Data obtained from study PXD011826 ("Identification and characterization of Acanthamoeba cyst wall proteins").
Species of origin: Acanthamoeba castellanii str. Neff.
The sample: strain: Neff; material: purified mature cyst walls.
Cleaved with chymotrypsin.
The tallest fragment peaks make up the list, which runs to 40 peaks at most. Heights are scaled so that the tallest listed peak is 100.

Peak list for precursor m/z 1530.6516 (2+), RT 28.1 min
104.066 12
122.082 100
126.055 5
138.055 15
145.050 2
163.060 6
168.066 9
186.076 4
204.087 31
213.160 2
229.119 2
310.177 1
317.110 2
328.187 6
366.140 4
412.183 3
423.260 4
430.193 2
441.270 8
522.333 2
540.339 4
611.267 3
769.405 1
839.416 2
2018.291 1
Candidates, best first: no reliable match
Precursor neutral mass: 3059.289 Da